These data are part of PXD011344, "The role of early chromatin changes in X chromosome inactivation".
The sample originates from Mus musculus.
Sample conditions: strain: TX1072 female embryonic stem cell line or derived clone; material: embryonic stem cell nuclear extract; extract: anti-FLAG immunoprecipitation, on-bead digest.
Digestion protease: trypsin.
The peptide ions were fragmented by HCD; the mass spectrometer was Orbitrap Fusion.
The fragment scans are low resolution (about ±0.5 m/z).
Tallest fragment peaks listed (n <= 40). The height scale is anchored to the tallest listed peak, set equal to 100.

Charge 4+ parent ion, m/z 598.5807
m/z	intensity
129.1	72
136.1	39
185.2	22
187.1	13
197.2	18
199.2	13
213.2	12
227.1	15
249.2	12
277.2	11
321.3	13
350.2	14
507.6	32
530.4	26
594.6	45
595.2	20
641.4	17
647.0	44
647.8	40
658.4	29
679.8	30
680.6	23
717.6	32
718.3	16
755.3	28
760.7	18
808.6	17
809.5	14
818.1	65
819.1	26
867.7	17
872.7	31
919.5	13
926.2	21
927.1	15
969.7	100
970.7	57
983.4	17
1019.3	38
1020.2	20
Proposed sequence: KLLVSSEDYGRDLTGVQNLRK [strong, 90%]
PTMs: none | Theoretical neutral mass: 2390.2918 Da | Mass error: +0.8 ppm | Backbone bonds with an ion: 8 of 20 | Organism: Mus musculus | Measured neutral mass: 2390.294 Da | Order taken from the database: S6-D8, Y9-V16, N18-K21
Labelled peaks: y17++ = 969.7 | y1-H2O+ = 129.1 | y14++ or b15++ = 818.1 | y17+++ = 647.0 | imm Y = 136.1 | y18++ = 1019.3 | y19+++ = 717.6 | y13+++ = 507.6 | b8+ = 872.7 | y18+++ = 679.8 | y5+ = 658.4 | y20+++ = 755.3 | y4+ = 530.4 | y16++ = 926.2 | y13++ = 760.7 | b16++ = 867.7